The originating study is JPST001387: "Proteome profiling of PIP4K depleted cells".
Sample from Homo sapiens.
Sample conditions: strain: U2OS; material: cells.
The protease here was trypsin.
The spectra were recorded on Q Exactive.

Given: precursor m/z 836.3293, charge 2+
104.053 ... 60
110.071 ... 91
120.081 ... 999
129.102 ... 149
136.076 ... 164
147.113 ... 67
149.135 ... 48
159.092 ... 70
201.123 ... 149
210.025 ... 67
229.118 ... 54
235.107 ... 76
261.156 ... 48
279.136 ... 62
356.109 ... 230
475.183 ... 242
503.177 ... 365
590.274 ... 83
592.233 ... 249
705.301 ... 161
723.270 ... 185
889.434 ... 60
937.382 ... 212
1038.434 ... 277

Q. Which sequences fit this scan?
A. [Gln->pyro-Glu]-QEDFMTTMDANEEK - very strong, 99%

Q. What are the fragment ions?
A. 147.113 [y1], 590.274 [y5], 705.301 [y6], 937.382 [y8], 1038.434 [y9], 356.109 [b3], 503.177 [b4], 129.102 [y1-H2O], 475.183 [a4], 104.053 [imm M], 120.081 [imm F]